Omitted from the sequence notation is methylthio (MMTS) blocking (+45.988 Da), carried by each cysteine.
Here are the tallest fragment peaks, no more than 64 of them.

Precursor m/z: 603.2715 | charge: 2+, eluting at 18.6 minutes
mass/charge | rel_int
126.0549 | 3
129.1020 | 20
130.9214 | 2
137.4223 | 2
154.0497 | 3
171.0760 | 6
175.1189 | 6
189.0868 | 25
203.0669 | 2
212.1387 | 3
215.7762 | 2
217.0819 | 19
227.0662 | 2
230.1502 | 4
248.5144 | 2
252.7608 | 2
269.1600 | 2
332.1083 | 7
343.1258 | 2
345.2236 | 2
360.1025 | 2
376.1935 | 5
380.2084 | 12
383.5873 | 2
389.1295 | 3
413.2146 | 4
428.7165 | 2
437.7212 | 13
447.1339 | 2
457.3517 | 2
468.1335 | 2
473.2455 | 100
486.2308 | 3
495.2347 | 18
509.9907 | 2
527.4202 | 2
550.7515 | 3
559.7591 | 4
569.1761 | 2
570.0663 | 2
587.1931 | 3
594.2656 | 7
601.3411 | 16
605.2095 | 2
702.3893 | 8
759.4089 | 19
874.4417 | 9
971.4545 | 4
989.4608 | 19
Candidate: SEDDGTKPGSGR, 0.99
Modifications: none
Chemical formula: C46H76N16O22
Theoretical neutral mass: 1204.5320 Da
Cleavages seen: 9 of 11
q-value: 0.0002
Peak assignments: 175.1189 = y1, 376.1935 = y4, 473.2455 = y5, 601.3411 = y6, 702.3893 = y7, 759.4089 = y8, 380.2084 = y8^2, 874.4417 = y9, 437.7212 = y9^2, 989.4608 = y10, 495.2347 = y10^2, 559.7591 = y11^2, 217.0819 = b2, 332.1083 = b3, 447.1339 = b4, 605.2095 = b6, 428.7165 = y9-H2O^2, 971.4545 = y10-H2O, 486.2308 = y10-H2O^2, 550.7515 = y11-H2O^2, 587.1931 = b6-H2O, 189.0868 = a2, 594.2656 = prec-H2O^2, 212.1387 = internal TK-H2O, 230.1502 = internal TK, 360.1025 = internal EDD, 389.1295 = internal DDGT

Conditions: The analysed material came from Marchantia polymorpha. For digestion, trypsin was used. These are HCD spectra acquired on Orbitrap Exploris 480.